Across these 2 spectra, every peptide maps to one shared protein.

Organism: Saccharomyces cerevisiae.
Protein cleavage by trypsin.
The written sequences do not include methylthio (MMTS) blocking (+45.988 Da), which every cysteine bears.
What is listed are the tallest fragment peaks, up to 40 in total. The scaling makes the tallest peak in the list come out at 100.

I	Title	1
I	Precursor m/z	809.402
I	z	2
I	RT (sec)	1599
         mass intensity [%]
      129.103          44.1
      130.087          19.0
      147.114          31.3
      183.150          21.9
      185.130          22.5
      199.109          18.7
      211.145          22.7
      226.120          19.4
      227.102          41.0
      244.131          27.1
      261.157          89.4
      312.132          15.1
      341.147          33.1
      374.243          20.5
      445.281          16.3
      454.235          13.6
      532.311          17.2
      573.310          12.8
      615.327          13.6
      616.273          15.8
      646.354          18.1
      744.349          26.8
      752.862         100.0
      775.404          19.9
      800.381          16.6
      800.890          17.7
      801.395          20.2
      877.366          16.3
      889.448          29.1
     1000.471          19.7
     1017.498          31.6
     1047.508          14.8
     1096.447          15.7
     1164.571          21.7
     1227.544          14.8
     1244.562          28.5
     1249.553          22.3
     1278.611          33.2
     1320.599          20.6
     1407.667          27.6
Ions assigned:
y1	147.114
y2	261.157
y3	374.243
y4	445.281
y5	532.311
y6	646.354
y7	775.404
y8	889.448
y9	1017.498
y10	1164.571
y11	1278.611
y12	1407.667
y13++	752.862
b2	211.145
b4	454.235
b11	1244.562
y1-H2O	129.103
y1-NH3	130.087
y2-NH3	244.131
y9-NH3	1000.471
y13-NH3++	744.349
b11-NH3	1227.544
a2	183.150
precursor-NH3++	800.890
int(AI)	185.130
int(PE-CO)	199.109
int(PE)	227.102
int(PEN)	341.147
int(PENFQ)	616.273
precursor-NH3++ iso1	801.395
Leading candidate: IPENFQNENSAINK
Posterior probability: 90%
Alternatives: none

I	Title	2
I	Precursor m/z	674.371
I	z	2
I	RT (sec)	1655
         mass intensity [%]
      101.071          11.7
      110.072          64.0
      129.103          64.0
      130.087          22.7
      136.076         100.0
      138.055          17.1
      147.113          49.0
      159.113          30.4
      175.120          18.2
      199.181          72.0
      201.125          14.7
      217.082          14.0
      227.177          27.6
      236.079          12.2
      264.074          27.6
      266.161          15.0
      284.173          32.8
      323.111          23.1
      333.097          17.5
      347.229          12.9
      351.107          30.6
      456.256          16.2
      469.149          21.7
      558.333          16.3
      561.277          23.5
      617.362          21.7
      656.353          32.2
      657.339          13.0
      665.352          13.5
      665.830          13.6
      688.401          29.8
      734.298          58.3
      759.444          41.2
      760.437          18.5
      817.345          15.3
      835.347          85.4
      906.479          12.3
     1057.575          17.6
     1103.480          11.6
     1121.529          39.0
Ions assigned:
y1	147.113
y3	347.229
y6	617.362
y7	688.401
y8	759.444
y9	906.479
y11++	561.277
b2	227.177
y1-H2O	129.103
y1-NH3	130.087
a2	199.181
precursor-H2O++	665.352
Leading candidate: ILTNM[+15.9949]AAGNVSIK
Posterior probability: 99%
Alternatives: none

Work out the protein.
3-oxoacyl-[acyl-carrier-protein] synthase homolog (CEM1, P39525).

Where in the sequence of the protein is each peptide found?
IPENFQNENSAINK (63-76), ILTNMAAGNVSIK (161-173).

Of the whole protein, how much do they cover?
Residue count: 27 covered of 442 total (6%).